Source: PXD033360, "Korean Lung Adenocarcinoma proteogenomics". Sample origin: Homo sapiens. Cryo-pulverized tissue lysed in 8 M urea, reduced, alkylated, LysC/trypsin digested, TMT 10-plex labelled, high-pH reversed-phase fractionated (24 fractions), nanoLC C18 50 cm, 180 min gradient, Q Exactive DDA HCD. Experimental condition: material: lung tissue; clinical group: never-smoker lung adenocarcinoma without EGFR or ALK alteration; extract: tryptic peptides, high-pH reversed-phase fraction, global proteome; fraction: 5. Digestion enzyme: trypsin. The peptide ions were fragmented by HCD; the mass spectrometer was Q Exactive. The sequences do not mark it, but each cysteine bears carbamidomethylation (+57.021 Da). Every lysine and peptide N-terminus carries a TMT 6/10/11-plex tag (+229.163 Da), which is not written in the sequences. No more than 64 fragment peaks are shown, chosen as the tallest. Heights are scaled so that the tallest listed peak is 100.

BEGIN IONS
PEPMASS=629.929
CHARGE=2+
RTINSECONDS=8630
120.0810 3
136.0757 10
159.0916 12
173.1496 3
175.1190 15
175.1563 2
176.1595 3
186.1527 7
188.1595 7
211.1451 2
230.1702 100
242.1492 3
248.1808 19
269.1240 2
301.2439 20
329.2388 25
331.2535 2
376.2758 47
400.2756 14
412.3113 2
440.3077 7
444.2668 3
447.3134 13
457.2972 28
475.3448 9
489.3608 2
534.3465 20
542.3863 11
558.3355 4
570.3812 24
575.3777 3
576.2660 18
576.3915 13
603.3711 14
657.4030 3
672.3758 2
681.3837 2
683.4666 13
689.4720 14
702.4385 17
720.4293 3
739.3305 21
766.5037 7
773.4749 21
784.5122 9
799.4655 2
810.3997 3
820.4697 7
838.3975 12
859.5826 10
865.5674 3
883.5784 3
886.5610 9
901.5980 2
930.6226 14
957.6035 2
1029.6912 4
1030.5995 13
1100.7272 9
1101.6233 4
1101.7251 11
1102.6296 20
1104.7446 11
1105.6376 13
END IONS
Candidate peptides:
#1 VAGILTVK	99%
Modifications: only the fixed ones
Chemical formula: C53[13C]8H109N11[15N]2O14
Theoretical neutral mass: 1257.8426 Da
Explained intensity: 50%
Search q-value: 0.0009
Observed mass: 1257.843 Da
Order not fixed by the main ion series: none
Labelled peaks:
m/z 230.1702: tag ion
m/z 242.1492: int. AGI
m/z 301.2439: a1+
m/z 329.2388: b1+
m/z 376.2758: y1+
m/z 400.2756: b2+
m/z 457.2972: b3+
m/z 475.3448: y2+
m/z 542.3863: a4+
m/z 570.3812: b4+
m/z 576.3915: y3+
m/z 683.4666: b5+
m/z 689.4720: y4+
m/z 766.5037: b6-H2O+
m/z 784.5122: b6+
m/z 859.5826: y6+
m/z 865.5674: b7-H2O+
m/z 883.5784: b7+
m/z 930.6226: y7+